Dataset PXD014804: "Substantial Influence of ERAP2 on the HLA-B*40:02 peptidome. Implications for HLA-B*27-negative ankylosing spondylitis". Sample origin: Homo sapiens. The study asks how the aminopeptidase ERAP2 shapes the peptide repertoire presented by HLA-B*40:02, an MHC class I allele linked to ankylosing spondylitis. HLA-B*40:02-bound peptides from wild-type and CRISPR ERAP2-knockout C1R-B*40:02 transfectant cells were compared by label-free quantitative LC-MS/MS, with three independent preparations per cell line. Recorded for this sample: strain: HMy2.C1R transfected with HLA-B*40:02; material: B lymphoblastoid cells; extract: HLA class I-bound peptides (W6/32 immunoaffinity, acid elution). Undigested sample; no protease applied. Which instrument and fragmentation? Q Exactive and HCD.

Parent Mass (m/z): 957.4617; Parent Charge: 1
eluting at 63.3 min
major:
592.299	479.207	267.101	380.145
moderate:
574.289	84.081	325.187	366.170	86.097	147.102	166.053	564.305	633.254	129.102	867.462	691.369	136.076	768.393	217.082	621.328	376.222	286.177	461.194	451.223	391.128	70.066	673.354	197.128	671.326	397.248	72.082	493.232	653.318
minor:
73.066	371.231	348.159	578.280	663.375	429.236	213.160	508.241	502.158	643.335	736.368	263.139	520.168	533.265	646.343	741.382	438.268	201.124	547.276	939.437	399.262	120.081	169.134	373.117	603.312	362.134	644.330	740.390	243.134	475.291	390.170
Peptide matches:
1. SEYVLVTM[Oxidation], 99%
Modifications: oxidation on M8 | Molecular formula: C42H68N8O15S | Precursor mass error: +2.0 ppm | Explained intensity: 46% | Bonds covered: 5 of 7 | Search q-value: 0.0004 | Taxon: Homo sapiens | Observed mass: 956.454 Da | Residues whose order the peaks leave open: S1-E2, V4-L5
Assignments: [(592.299, "b5"), (267.101, "y2"), (380.145, "b3"), (574.289, "b5-H2O"), (366.170, "y3"), (86.097, "imm(L/I)"), (166.053, "y1"), (564.305, "a5"), (691.369, "b6"), (136.076, "imm(Y)"), (217.082, "b2"), (376.222, "int YVL"), (673.354, "b6-H2O"), (72.082, "imm(V)"), (348.159, "y3-H2O"), (663.375, "a6"), (213.160, "int VL"), (263.139, "int YV"), (741.382, "y6"), (201.124, "int VT"), (475.291, "int YVLV")]